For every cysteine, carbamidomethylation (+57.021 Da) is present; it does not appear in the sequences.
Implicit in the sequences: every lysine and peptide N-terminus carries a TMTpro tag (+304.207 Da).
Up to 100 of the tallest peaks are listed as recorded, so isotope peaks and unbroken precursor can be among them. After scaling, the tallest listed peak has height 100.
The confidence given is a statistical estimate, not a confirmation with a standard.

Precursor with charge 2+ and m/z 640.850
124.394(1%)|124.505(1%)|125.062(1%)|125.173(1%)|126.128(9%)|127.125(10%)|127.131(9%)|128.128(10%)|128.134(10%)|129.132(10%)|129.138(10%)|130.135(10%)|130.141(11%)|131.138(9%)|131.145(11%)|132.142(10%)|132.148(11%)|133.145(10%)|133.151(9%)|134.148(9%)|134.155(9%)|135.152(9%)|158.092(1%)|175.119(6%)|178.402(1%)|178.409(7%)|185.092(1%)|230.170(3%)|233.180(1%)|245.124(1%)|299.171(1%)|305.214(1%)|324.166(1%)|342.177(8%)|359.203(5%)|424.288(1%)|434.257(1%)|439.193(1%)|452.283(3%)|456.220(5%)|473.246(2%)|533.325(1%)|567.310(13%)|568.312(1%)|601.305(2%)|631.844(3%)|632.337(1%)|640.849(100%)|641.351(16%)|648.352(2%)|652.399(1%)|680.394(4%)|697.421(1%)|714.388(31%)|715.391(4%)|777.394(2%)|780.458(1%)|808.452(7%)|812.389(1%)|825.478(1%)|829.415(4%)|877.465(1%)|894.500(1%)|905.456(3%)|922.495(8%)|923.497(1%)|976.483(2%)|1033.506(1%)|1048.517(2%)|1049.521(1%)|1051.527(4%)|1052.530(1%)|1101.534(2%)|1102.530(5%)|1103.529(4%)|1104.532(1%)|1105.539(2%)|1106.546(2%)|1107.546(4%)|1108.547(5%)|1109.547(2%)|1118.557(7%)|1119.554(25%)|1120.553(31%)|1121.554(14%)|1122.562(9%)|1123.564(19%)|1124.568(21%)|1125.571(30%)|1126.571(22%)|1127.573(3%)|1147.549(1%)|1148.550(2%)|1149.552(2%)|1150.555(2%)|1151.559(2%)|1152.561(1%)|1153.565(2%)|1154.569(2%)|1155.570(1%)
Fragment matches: y1 175.119, y3 359.203, y4 473.246, y5 601.305, y6 714.388, y7 829.415, b1 452.283, b2 567.310, b3 680.394, b4 808.452, b5 922.495, y1-NH3 158.092, y2-NH3 245.124, y3-NH3 342.177, y4-NH3 456.220, y7-NH3 812.389, a1 424.288, a3 652.399, a4 780.458, a5 894.500, p-H2O^2 631.844, p-NH3^2 632.337, p^2 640.849, whole tag 305.214, reporter ion 126.128, reporter ion 127.125, reporter ion 127.131, reporter ion 128.128, reporter ion 128.134, reporter ion 129.132, reporter ion 129.138, reporter ion 130.135, reporter ion 130.141, reporter ion 131.138, reporter ion 131.145, reporter ion 132.142, reporter ion 132.148, reporter ion 133.145, reporter ion 133.151, reporter ion 134.148, reporter ion 134.155, reporter ion 135.152, b2 M+1 568.312, p^2 M+1 641.351, y6 M+1 715.391, b5 M+1 923.497
What it could be: {"FDLQNPSR": "99%"}
Modifications: only the fixed ones | Share of listed intensity explained: 61% | Taxon: Homo sapiens | Neutral mass: 1279.685 Da | Residues the ladder does not order: P6-S7

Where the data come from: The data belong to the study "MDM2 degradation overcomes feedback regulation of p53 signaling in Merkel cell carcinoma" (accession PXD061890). The sample originates from Homo sapiens. Proteolytic enzyme: trypsin. Instrument: Orbitrap Fusion Lumos (fragmentation by HCD).